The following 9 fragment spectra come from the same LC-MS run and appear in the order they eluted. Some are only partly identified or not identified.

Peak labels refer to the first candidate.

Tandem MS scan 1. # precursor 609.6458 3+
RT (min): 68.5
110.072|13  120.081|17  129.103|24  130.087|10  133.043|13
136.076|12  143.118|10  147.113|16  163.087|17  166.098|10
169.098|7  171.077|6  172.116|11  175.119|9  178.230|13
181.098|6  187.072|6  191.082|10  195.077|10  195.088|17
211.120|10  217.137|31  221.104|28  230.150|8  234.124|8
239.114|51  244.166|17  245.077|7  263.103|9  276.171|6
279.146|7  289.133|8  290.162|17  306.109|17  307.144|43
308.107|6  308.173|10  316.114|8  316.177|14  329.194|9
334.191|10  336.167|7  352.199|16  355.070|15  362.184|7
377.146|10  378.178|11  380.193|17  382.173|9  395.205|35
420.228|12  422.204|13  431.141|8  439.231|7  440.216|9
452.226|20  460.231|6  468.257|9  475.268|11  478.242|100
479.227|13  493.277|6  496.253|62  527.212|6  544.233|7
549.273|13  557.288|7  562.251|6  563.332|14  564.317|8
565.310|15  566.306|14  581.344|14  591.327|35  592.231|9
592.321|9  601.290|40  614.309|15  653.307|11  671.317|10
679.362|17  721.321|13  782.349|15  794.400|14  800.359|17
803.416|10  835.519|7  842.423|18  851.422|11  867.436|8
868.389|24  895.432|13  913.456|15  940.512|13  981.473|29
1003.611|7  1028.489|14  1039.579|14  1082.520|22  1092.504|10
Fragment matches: nothing assigned
Shortlist: no peptide assigned

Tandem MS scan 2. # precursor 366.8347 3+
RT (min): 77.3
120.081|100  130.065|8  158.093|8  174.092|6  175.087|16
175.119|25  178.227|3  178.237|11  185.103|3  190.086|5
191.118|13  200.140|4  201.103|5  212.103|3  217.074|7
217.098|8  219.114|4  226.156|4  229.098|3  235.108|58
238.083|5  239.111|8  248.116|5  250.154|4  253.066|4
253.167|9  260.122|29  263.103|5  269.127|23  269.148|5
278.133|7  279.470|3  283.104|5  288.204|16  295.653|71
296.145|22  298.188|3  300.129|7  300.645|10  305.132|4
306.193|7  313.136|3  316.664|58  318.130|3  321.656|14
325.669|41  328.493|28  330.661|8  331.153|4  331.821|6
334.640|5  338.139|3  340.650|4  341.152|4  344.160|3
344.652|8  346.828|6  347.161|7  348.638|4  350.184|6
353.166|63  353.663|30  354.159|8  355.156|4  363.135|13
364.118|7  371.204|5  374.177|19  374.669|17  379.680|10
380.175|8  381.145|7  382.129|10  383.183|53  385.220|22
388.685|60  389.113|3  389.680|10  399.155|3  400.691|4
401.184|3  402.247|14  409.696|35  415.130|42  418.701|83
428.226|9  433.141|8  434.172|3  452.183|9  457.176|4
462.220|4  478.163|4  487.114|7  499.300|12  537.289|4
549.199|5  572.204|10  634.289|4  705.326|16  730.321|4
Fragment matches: 175.119 -> y1+ +R, 288.204 -> y2+ +L, 402.247 -> y3+ +N, 499.300 -> y4+ +P, 250.154 -> y4++, 383.183 -> y6++ +D(ca)I, 418.701 -> y7++ +A, 279.470 -> y7+++, 328.493 -> y8+++ +F, 263.103 -> b2+ +DF, 487.114 -> b4+ +AD(ca), 158.093 -> y1-NH3+, 385.220 -> y3-NH3+, 374.177 -> y6-H2O++, 374.669 -> y6-NH3++, 409.696 -> y7-H2O++, 235.108 -> a2+, 364.118 -> D(ca)IP internal, 478.163 -> D(ca)IPN internal, 120.081 -> imm. F
Shortlist:
1. DFADIPNLR with a calcium ion in place of two protons (+37.947 Da); the site is not settled 90%
Organism: Homo sapiens

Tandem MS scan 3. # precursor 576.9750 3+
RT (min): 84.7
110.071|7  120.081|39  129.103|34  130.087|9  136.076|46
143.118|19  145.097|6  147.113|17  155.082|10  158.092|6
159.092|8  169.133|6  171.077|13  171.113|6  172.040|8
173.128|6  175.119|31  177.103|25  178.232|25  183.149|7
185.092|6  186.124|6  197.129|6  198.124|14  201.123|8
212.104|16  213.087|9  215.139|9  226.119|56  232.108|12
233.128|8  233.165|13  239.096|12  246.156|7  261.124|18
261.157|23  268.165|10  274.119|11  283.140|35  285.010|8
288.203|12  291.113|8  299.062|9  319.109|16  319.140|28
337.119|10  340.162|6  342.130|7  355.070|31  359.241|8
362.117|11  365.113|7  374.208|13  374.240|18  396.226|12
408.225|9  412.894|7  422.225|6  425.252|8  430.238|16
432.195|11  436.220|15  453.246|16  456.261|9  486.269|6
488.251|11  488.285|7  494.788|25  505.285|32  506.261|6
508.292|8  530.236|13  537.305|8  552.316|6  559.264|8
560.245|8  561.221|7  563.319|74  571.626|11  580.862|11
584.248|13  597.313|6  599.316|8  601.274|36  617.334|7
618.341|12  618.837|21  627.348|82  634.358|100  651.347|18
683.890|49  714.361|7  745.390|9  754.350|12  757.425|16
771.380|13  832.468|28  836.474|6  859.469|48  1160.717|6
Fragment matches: 147.113 -> y1+ +K, 261.157 -> y2+ +N, 374.240 -> y3+ +L, 537.305 -> y4+ +Y, 634.358 -> y5+ +P, 859.469 -> y7+ +PQ, 430.238 -> y7++, 319.140 -> b2+ +(cam)-FN, 530.236 -> b4+ +PN, 601.274 -> b5+ +A, 714.361 -> b6+ +I, 771.380 -> b7+ +G, 129.103 -> y1-H2O+, 130.087 -> y1-NH3+, 617.334 -> y5-NH3+, 745.390 -> y6-NH3+, 584.248 -> b5-NH3+, 754.350 -> b7-NH3+, 177.103 -> a1+, 283.140 -> PNA internal, 374.208 -> PYL internal, 396.226 -> PNAI internal, 453.246 -> PNAIG internal, 488.251 -> PYLN internal, 552.316 -> PNAIGV internal, 120.081 -> imm. F, 136.076 -> imm. Y
Shortlist:
1. (cam)-FNPNAIGVPQPYLNK 70%

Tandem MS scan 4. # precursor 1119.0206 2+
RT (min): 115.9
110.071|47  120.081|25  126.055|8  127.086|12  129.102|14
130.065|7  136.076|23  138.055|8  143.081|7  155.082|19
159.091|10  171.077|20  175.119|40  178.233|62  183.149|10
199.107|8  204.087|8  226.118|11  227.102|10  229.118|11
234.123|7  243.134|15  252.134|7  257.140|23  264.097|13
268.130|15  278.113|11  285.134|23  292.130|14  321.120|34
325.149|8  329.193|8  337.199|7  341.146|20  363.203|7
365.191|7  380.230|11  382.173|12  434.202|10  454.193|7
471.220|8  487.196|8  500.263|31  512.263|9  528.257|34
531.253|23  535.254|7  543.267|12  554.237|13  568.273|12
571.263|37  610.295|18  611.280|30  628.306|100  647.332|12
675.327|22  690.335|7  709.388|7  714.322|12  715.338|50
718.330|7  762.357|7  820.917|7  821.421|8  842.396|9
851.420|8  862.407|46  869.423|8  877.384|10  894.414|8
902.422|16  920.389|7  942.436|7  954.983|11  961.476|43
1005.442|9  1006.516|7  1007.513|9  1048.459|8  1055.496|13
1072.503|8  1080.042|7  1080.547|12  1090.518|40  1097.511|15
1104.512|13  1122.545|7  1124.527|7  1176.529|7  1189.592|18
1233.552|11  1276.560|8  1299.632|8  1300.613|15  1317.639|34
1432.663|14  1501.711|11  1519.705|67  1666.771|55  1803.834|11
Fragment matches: 175.119 -> y1+ +R, 531.253 -> y5+, 628.306 -> y6+ +P, 715.338 -> y7+ +S, 862.407 -> y8+ +F, 961.476 -> y9+ +V, 1090.518 -> y10+ +E, 1189.592 -> y11+ +V, 1317.639 -> y12+ +Q, 1432.663 -> y13+ +D, 1519.705 -> y14+ +S, 1666.771 -> y15+ +F, 264.097 -> b2+ +(carb)-YG, 321.120 -> b3+ +G, 434.202 -> b4+ +L, 571.263 -> b5+ +H, 718.330 -> b6+ +F, 920.389 -> b8+ +SD, 1048.459 -> b9+ +Q, 1276.560 -> b11+ +VE, 1803.834 -> b16+, 902.422 -> b16++, 610.295 -> y6-H2O+, 611.280 -> y6-NH3+, 1072.503 -> y10-H2O+, 1299.632 -> y12-H2O+, 1300.613 -> y12-NH3+, 543.267 -> a5+, 690.335 -> a6+, 127.086 -> PG-CO internal, 155.082 -> PG internal, 229.118 -> VE internal, 252.134 -> PPG internal, 257.140 -> HF-CO internal, 285.134 -> HF internal, 365.191 -> GGLH internal, 454.193 -> PPGSD internal, 487.196 -> HFSD internal, 110.071 -> imm. H, 120.081 -> imm. F, 136.076 -> imm. Y
Shortlist:
1. (carb)-YGGLHFSDQVEVFSPPGSDR 90%
Molecular formula: C99H141N27O33
Cleavages seen: 16 of 19
Organism: Homo sapiens

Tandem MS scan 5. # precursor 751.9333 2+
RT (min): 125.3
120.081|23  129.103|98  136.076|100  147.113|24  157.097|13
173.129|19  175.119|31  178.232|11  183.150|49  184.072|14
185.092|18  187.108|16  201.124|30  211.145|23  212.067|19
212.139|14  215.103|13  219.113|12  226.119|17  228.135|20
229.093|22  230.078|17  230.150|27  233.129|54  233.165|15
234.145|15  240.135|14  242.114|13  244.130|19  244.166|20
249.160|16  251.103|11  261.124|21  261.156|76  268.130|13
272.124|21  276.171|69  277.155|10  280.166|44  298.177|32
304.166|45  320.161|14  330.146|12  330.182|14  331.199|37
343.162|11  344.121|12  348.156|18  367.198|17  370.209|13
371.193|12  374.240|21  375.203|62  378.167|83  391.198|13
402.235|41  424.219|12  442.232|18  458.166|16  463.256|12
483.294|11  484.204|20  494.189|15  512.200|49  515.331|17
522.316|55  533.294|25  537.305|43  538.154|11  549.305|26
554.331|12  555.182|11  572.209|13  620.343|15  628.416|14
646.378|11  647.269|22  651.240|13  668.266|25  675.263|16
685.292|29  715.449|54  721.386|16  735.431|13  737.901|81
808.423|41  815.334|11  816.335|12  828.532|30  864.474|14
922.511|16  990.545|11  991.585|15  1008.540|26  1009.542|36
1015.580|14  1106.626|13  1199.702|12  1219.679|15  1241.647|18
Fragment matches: 147.113 -> y1+ +K, 234.145 -> y2+ +S, 533.294 -> y5+ +AID, 646.378 -> y6+ +I, 1015.580 -> y10+, 1199.702 -> y12+ +AL, 157.097 -> b1+ +(cam)-V, 304.166 -> b2+ +F, 375.203 -> b3+ +A, 129.103 -> a1+, 276.171 -> a2+, 120.081 -> imm. F
Shortlist:
1. (cam)-VFALAANLIAIDSK 75%

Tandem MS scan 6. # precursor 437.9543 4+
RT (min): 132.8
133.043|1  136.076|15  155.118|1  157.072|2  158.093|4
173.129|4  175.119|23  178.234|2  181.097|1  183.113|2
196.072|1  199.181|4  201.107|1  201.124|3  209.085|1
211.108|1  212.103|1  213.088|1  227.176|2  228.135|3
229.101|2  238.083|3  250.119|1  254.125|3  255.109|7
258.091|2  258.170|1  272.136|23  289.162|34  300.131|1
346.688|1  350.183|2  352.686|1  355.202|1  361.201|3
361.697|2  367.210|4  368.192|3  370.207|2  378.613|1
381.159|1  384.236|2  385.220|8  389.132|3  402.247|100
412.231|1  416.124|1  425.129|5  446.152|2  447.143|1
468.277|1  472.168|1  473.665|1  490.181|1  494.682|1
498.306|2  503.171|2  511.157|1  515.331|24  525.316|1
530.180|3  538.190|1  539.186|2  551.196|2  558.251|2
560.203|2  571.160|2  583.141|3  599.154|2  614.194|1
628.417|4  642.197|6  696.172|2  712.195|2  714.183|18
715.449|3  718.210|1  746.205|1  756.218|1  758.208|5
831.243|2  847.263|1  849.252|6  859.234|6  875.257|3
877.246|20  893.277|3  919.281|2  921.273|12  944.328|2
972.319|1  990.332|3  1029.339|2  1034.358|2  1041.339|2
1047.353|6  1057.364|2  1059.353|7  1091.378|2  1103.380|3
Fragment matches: 175.119 -> y1+ +R, 289.162 -> y2+ +N, 402.247 -> y3+ +L, 515.331 -> y4+ +I, 258.170 -> y4++, 628.417 -> y5+ +L, 715.449 -> y6+ +S, 229.101 -> b2+ +MP, 389.132 -> b3+ +C(cam), 490.181 -> b4+ +T, 758.208 -> b6+ +E(al)D, 921.273 -> b7+ +Y, 1034.358 -> b8+ +L, 158.093 -> y1-NH3+, 272.136 -> y2-NH3+, 384.236 -> y3-H2O+, 385.220 -> y3-NH3+, 498.306 -> y4-NH3+, 472.168 -> b4-H2O+, 1103.380 -> b9-H2O+, 201.107 -> a2+, 893.277 -> a7+, 173.129 -> LS-CO internal, 183.113 -> LS-H2O internal, 199.181 -> LI-CO internal, 201.124 -> LS internal, 227.176 -> LI internal, 228.135 -> LN internal, 258.091 -> PC(cam) internal, 133.043 -> imm. C(cam), 136.076 -> imm. Y
Shortlist:
1. MPC(cam)TEDYLSLILNR with an aluminium ion in place of three protons (+23.958 Da); the site is not settled 90%
Organism: Bos taurus

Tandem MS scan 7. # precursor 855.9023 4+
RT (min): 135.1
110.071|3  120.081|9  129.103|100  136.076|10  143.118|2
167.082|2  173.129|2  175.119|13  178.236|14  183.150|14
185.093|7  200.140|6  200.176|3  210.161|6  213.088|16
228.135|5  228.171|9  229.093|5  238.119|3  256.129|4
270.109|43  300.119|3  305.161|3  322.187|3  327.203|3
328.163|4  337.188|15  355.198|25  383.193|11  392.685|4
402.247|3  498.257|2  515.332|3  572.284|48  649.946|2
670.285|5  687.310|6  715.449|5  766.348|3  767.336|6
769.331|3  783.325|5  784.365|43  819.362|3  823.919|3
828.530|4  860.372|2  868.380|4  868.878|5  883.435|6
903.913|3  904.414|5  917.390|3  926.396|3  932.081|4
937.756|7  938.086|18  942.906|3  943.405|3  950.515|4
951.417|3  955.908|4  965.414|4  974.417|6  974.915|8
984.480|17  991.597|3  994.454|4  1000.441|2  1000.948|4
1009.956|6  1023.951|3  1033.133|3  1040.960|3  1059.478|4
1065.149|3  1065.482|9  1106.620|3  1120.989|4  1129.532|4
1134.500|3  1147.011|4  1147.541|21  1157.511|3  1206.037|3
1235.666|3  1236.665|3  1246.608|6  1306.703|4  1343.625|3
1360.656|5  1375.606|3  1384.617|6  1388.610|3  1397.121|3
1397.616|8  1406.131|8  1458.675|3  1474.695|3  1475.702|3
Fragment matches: 175.119 -> y1+ +R, 322.187 -> y2+ +F, 572.284 -> y4+ +SY, 687.310 -> y5+ +D, 784.365 -> y6+ +P, 392.685 -> y6++, 883.435 -> y7+ +V, 984.480 -> y8+ +T, 1147.541 -> y9+ +Y, 1246.608 -> y10+ +V, 1360.656 -> y11+ +N, 1474.695 -> y12+ +N, 1157.511 -> y18++, 1406.131 -> y23++, 937.756 -> y23+++, 994.454 -> y25+++ +GL, 1065.149 -> y27+++ +PD, 228.171 -> b2+ +KV, 1235.666 -> b12+, 305.161 -> y2-NH3+, 670.285 -> y5-NH3+, 766.348 -> y6-H2O+, 767.336 -> y6-NH3+, 1129.532 -> y9-H2O+, 1343.625 -> y11-NH3+, 1397.121 -> y23-H2O++, 1397.616 -> y23-NH3++, 210.161 -> b2-H2O+, 200.176 -> a2+, 238.119 -> PSA-H2O internal, 256.129 -> PSA internal, 270.109 -> PDG internal, 300.119 -> PDS internal, 328.163 -> NNV internal, 355.198 -> GLPS internal, 383.193 -> PDGL internal, 498.257 -> PSALE internal, 110.071 -> imm. H, 120.081 -> imm. F, 136.076 -> imm. Y, 938.086 -> y23+++ iso1, 1065.482 -> y27+++ iso1, 1236.665 -> b12+ iso1, 1475.702 -> y12+ iso1
Shortlist:
1. KVPDGLPSALEQLYMEHNNVYTVPDSYFR with a calcium ion in place of two protons (+37.947 Da) (unlocalised) 90%
Organism: Homo sapiens

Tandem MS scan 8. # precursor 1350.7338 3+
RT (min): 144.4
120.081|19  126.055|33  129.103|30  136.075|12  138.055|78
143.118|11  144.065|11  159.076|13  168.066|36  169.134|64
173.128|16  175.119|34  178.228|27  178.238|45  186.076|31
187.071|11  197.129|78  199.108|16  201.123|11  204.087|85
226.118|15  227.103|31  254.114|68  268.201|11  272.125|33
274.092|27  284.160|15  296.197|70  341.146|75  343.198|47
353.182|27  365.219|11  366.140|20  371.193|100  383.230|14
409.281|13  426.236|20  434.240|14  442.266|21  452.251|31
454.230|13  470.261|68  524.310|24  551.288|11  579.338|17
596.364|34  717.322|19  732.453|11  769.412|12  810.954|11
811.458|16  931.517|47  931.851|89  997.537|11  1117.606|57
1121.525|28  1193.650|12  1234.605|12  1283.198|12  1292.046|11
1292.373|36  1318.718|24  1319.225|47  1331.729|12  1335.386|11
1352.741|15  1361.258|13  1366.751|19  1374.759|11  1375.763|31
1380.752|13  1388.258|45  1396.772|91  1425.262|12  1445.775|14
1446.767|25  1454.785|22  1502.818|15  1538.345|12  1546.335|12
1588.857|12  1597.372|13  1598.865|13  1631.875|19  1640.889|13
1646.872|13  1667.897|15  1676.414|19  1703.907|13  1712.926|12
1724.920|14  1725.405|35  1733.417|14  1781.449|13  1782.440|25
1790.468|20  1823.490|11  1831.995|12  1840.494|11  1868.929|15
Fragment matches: 175.119 -> y1+ +R, 596.364 -> y5+, 997.537 -> y8+ +SWQ, 810.954 -> y14++, 1361.258 -> y24++, 1396.772 -> y25++ +A, 1546.335 -> y28++ +AID, 1733.417 -> y32++, 1292.046 -> y36+++, 272.125 -> b3+ +SSP, 371.193 -> b4+ +V, 470.261 -> b5+ +V, 769.412 -> b8+ +IDA, 579.338 -> y5-NH3+, 1352.741 -> y24-NH3++, 1388.258 -> y25-NH3++, 1445.775 -> y26-NH3++, 1631.875 -> y30-NH3++, 1724.920 -> y32-NH3++, 1781.449 -> y33-NH3++, 254.114 -> b3-H2O+, 353.182 -> b4-H2O+, 452.251 -> b5-H2O+, 343.198 -> a4+, 442.266 -> a5+, 284.160 -> SPV internal, 296.197 -> PVV internal, 383.230 -> SPVV internal, 409.281 -> PVVI internal, 524.310 -> PVVID internal, 120.081 -> imm. F, 811.458 -> y14++ iso1, 1292.373 -> y36+++ iso1
Shortlist:
1. SSPVVIDASTAIDAPSNLRFLATTPNSLLVSWQPPRAR picked at isotope +2 90%
Molecular formula: C180H291N51O55
Cleavages seen: 13 of 37
Organism: Homo sapiens

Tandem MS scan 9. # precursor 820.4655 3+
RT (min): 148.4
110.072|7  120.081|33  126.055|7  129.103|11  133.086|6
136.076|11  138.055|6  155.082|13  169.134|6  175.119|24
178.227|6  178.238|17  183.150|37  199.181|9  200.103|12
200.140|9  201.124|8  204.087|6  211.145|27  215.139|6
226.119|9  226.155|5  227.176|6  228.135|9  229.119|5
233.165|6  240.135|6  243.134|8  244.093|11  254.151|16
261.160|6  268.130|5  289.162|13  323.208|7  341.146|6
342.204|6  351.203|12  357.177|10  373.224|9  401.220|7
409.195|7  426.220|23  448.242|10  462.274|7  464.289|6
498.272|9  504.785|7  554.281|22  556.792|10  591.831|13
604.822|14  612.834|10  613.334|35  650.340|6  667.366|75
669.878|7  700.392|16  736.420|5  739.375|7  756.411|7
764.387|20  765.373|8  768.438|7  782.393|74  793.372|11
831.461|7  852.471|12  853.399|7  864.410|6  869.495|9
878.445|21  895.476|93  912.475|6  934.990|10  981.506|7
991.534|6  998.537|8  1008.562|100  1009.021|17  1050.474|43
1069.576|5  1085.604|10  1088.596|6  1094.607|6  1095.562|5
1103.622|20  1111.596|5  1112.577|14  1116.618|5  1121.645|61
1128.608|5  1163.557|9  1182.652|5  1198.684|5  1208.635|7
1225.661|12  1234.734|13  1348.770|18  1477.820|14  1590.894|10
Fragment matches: 175.119 -> y1+ +R, 289.162 -> y2+ +N, 426.220 -> y3+ +H, 554.281 -> y4+ +Q, 667.366 -> y5+ +L, 782.393 -> y6+ +D, 895.476 -> y7+ +L, 448.242 -> y7++, 1008.562 -> y8+ +L, 504.785 -> y8++, 1121.645 -> y9+ +L, 1234.734 -> y10+ +L, 1348.770 -> y11+ +N, 1477.820 -> y12+ +E, 1590.894 -> y13+ +L, 1103.622 -> y19++, 768.438 -> y20+++ +P, 254.151 -> b2+ +(carb)-IP, 351.203 -> b3+ +P, 869.495 -> b8+, 1225.661 -> b11+ +LEN, 613.334 -> b11++, 669.878 -> b12++ +L, 409.195 -> y3-NH3+, 650.340 -> y5-NH3+, 764.387 -> y6-H2O+, 765.373 -> y6-NH3+, 878.445 -> y7-NH3+, 991.534 -> y8-NH3+, 852.471 -> b8-NH3+, 1208.635 -> b11-NH3+, 604.822 -> b11-NH3++, 129.103 -> a1+, 226.155 -> a2+, 323.208 -> a3+, 155.082 -> PG internal, 199.181 -> LL-CO internal, 200.140 -> NL-CO internal, 201.124 -> LD-CO internal, 215.139 -> LE-CO internal, 227.176 -> LL internal, 228.135 -> NL internal, 229.119 -> LD internal, 243.134 -> LE internal, 244.093 -> EN internal, 342.204 -> LLD internal, 357.177 -> LEN internal, 401.220 -> PGVF internal, 462.274 -> VFSK internal, 498.272 -> PPGVF internal, 110.072 -> imm. H, 120.081 -> imm. F
Shortlist:
1. (carb)-IPPGVFSKLENLLLLDLQHNR 90%
Molecular formula: C112H183N31O31
Cleavages seen: 16 of 20
Organism: Homo sapiens

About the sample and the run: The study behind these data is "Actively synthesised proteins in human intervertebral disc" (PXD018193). Sample source (organism): Homo sapiens. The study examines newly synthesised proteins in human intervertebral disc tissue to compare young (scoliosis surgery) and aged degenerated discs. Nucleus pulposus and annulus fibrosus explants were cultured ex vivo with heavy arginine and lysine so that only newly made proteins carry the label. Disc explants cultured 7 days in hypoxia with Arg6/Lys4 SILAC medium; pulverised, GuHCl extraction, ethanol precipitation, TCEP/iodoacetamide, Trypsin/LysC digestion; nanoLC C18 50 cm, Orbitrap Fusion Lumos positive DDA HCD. Conditions of this sample: material: nucleus pulposus; clinical group: adolescent idiopathic scoliosis (young, non-degenerated); treatment: ex vivo explant culture with heavy arginine and lysine in hypoxia (1% oxygen); time: 7 days; medium: arginine- and lysine-free alpha-MEM with 10% dialysed FBS, Arg6 and Lys4. Cleaved with trypsin. MS/MS on Orbitrap Fusion Lumos, fragmentation by HCD.